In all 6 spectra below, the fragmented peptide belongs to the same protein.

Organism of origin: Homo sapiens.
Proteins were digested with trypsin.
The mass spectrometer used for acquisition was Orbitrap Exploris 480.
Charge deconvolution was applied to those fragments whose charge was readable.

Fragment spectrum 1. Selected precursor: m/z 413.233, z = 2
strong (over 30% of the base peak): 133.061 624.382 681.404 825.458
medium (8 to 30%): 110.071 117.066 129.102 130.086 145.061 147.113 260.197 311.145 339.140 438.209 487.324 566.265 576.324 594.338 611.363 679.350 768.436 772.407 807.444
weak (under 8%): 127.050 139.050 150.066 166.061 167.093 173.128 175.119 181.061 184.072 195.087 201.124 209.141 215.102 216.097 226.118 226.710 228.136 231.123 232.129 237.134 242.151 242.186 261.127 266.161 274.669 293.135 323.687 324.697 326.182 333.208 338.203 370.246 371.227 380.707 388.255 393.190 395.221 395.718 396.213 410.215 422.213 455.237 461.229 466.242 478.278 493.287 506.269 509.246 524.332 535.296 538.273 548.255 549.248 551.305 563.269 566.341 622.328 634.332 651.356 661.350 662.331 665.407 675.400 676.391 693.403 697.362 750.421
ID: GSGHVQLK [99%]
Ion assignments:
immonium H: 110.071
a2: 117.066
b2-18: 127.050
y1-18: 129.102
y1-17: 130.086
b2: 145.061
y1: 147.113
internal GH-28: 167.093
b3-18: 184.072
internal GH: 195.087
internal HV-28: 209.141
internal VQ: 228.136
internal HV: 237.134
internal QL: 242.151
y2-18: 242.186
y2: 260.197
a4: 311.145
b4: 339.140
y3-18: 370.246
y3-17: 371.227
y3: 388.255
a5: 410.215
internal GHVQ: 422.213
b5: 438.209
internal HVQL: 478.278
y4: 487.324
a6: 538.273
b6-18: 548.255
b6: 566.265
y5: 624.382
a7: 651.356
b7-17: 662.331
b7: 679.350
y6: 681.404
y7-18: 750.421
y7: 768.436
p: 825.458

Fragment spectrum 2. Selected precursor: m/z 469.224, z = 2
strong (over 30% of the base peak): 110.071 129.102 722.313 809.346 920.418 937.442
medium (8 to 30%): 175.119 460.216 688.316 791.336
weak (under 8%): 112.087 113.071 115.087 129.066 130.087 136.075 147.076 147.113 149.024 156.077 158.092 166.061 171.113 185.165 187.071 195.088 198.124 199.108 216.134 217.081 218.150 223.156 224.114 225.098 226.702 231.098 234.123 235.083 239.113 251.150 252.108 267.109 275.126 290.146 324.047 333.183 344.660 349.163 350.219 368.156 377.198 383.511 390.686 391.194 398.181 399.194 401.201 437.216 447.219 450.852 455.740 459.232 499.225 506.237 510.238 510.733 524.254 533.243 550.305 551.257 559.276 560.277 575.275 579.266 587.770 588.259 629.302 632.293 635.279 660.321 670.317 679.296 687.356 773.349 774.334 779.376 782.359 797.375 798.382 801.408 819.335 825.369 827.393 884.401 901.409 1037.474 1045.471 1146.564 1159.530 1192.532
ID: KSSEEAMR [99%]
Ion assignments:
immonium R-17: 112.087
y1-17: 158.092
y1: 175.119
b2-18: 198.124
b2-17: 199.108
b2: 216.134
y3: 377.198
p-18^2+: 460.216
y4: 506.237
b6: 632.293
y5: 635.279
y6: 722.313
y7-18: 791.336
y7: 809.346
p: 937.442

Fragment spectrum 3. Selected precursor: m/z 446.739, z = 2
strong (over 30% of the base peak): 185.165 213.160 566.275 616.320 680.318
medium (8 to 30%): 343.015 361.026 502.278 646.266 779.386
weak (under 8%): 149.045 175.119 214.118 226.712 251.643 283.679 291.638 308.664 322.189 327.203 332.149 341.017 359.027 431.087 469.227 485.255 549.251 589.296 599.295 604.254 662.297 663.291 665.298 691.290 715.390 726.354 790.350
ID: LVNPM(ox)FR [99%]
Ion assignments:
y1: 175.119
a2: 185.165
b2: 213.160
internal VN: 214.118
y2: 322.189
b3: 327.203
y5-17^2+: 332.149
y3: 469.227
y4-64: 502.278
y4-17: 549.251
y4: 566.275
y5-64: 616.320
y5-17: 663.291
y5: 680.318
y6-64: 715.390
y6: 779.386

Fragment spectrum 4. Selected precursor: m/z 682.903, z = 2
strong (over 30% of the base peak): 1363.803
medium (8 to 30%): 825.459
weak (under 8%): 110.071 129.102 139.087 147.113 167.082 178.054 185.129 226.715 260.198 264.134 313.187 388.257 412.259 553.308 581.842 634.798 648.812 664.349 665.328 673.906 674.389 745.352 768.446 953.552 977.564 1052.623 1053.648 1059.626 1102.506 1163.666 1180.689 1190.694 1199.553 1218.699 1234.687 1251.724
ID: IAQVKGSGHVQLK [99%]
Ion assignments:
immonium H: 110.071
y1-18: 129.102
y1: 147.113
b2: 185.129
y2: 260.198
b3: 313.187
y3: 388.257
b4: 412.259
b11^2+: 553.308
y11-18^2+: 581.842
p-18^2+: 673.906
p-17^2+: 674.389
y7: 768.446
y8: 825.459
y9: 953.552
b10: 977.564
y10: 1052.623
y11-17: 1163.666
y11: 1180.689
b12: 1218.699
y12-17: 1234.687
y12: 1251.724

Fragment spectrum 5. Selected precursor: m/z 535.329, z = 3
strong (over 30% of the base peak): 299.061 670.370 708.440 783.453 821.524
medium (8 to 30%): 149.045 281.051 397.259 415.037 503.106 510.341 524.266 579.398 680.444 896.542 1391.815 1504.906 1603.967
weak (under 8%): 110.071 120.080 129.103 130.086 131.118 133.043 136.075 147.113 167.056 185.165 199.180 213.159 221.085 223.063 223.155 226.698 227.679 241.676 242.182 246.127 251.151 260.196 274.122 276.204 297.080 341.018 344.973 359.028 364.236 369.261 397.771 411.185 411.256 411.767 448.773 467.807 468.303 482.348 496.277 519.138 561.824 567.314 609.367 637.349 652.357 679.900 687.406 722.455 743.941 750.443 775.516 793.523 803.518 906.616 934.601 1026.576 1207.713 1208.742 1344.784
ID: VLRLPEILC(cam)IHLK [99%]
Ion assignments:
immonium H: 110.071
y1-18: 129.103
y1-17: 130.086
immonium C(cam): 133.043
y1: 147.113
a2: 185.165
b2: 213.159
internal IH-28: 223.155
b4^2+: 241.676
internal LC(cam)-28: 246.127
internal IH: 251.151
y2: 260.196
internal LC(cam): 274.122
internal IHL: 364.236
b3: 369.261
y3: 397.259
y7^2+: 448.773
b8^2+: 467.807
b4: 482.348
y4: 510.341
internal LC(cam)IH: 524.266
y9^2+: 561.824
b5: 579.398
y10-18^2+: 609.367
y5: 670.370
a6: 680.444
y11-18^2+: 687.406
b6: 708.440
y12-18^2+: 743.941
y6: 783.453
b7-18: 803.518
b7: 821.524
y7: 896.542
a8: 906.616
b8: 934.601
b10: 1207.713
b11: 1344.784
y11: 1391.815
y12: 1504.906
p: 1603.967

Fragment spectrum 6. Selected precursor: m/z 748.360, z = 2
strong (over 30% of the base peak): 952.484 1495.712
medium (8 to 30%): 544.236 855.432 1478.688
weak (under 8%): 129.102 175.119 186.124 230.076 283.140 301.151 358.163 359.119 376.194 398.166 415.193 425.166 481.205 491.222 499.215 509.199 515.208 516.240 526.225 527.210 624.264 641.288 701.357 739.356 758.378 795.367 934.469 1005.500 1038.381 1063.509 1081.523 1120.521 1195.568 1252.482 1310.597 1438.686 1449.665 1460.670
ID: GKDNEPPGPIDNSR [99%]
Ion assignments:
y1: 175.119
b2: 186.124
internal DN: 230.076
b3-18: 283.140
b3: 301.151
internal DNE: 359.119
y3: 376.194
b4-17: 398.166
b4: 415.193
y4: 491.222
a5: 516.240
b5-18: 526.225
b5-17: 527.210
b5: 544.236
b6-17: 624.264
b6: 641.288
y6: 701.357
p-18^2+: 739.356
y7: 758.378
b8: 795.367
y8: 855.432
y9-18: 934.469
y9: 952.484
b10: 1005.500
y10-18: 1063.509
y10: 1081.523
b11: 1120.521
y11: 1195.568
y12: 1310.597
y13: 1438.686
p: 1495.712

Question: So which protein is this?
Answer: Ubiquitin carboxyl-terminal hydrolase 20 (USP20, Q9Y2K6).

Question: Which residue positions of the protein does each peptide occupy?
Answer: LVNPMFR (219-225), VLRLPEILCIHLK (575-587), KSSEEAMR (684-691), GKDNEPPGPIDNSR (834-847), IAQVKGSGHVQLK (848-860), GSGHVQLK (853-860).

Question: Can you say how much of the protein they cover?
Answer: 6% coverage, from 55 of 914 residues.